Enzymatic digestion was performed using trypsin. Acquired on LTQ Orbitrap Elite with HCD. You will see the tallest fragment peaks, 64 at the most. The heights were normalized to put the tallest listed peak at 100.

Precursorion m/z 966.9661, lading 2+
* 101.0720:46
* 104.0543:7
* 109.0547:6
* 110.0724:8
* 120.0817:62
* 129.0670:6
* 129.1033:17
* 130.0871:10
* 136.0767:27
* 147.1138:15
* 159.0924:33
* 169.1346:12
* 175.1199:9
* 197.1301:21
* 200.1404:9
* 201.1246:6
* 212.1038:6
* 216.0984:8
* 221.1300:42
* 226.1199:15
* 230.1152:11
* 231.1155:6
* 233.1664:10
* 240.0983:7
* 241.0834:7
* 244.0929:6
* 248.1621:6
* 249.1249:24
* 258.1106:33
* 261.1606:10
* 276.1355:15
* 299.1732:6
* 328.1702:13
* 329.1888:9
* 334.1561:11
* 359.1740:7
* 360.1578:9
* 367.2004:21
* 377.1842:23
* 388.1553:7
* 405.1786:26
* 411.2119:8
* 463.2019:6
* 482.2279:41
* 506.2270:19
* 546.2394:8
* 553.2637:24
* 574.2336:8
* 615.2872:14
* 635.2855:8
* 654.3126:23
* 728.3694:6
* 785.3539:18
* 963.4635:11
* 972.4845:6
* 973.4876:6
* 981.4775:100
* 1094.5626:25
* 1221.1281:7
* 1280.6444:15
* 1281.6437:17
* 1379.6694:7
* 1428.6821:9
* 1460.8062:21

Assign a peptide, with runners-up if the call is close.
TFQEFWLPVMTAN[Deamidated]GYK
How sure: 0.99
Competing matches: none in contention

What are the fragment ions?
imm Q = 101.0720, imm M = 104.0543, imm F = 120.0817, y1-18 = 129.1033, y1-17 = 130.0871, imm Y = 136.0767, y1 = 147.1138, imm W = 159.0924, int(PV-28) = 169.1346, int(PV) = 197.1301, a2 = 221.1300, int(QE-28) = 230.1152, b2-18 = 231.1155, int(QE-18) = 240.0983, int(AN[Deamidated]G) = 244.0929, b2 = 249.1249, int(QE) = 258.1106, int(FQ) = 276.1355, int(PVM) = 328.1702, int(FW) = 334.1561, b3-18 = 359.1740, b3-17 = 360.1578, y3 = 367.2004, b3 = 377.1842, int(FQE) = 405.1786, int(EFW) = 463.2019, y4 = 482.2279, b4 = 506.2270, y5 = 553.2637, int(PVMTAN[Deamidated]) = 615.2872, b5-18 = 635.2855, y6 = 654.3126, y7 = 785.3539, y9-18 = 963.4635, y9 = 981.4775, y10 = 1094.5626, y11 = 1280.6444, y11+i = 1281.6437

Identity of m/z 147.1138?
The peak at m/z 147.1138 is the ion y1, which here means the last residue (K), charge 1+.

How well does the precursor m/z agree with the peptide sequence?
The calculated value is m/z 966.9637, and the resulting error is +2.5 ppm.

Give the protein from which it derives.
CCR4-Not complex 3'-5'-exoribonuclease subunit Ccr4 (CCR4, Q5A761), residues 512 to 527.